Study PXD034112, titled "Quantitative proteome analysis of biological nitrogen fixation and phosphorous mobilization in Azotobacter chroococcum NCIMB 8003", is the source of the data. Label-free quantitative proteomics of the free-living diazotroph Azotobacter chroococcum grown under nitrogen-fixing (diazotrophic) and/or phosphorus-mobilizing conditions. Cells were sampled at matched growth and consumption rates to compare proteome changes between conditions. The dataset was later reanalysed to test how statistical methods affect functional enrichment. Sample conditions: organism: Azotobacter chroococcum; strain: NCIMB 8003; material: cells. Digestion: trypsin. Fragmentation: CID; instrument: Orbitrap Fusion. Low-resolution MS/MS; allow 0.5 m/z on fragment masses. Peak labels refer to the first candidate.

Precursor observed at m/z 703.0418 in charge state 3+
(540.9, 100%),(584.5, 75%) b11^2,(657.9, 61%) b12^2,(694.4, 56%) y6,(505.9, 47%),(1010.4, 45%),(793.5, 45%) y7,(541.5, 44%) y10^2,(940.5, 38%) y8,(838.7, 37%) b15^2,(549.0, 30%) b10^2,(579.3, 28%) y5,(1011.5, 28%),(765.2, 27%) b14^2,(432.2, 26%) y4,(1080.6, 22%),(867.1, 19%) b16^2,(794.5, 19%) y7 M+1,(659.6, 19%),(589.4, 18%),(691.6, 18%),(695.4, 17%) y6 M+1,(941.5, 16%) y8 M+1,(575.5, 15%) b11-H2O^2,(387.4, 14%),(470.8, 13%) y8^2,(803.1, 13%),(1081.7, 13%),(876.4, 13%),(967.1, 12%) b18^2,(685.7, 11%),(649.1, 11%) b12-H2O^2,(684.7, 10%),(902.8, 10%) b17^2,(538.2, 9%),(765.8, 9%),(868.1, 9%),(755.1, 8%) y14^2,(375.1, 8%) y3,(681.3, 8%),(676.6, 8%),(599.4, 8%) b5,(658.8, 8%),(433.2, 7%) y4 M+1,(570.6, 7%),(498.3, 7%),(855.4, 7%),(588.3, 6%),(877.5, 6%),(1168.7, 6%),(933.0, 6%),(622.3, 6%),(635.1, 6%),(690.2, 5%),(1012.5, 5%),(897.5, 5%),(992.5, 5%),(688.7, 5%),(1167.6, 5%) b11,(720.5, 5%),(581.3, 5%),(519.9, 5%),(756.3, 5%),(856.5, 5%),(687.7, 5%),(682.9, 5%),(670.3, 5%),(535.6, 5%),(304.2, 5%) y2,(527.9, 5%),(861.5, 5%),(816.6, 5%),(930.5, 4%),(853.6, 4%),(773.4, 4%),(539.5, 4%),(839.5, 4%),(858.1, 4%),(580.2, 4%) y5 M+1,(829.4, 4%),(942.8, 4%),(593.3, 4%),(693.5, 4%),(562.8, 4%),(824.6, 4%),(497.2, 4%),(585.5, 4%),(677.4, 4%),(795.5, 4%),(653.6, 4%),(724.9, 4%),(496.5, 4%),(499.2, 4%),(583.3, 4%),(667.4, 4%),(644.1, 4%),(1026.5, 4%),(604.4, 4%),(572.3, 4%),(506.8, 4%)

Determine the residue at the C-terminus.
Arginine, i.e. R.

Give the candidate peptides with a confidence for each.
ITRVEPSLEAAFVDFGAER
Conf.: secure, 99%
Runners-up: nothing close

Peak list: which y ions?
y2, y3, y4, y5, y6, y7, y8, y10 and y14.

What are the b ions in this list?
b5, b10, b11, b12, b14, b15, b16, b17 and b18.

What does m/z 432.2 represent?
Ion y4 is the peak at m/z 432.2: the last 4 residues (GAER), charge 1+.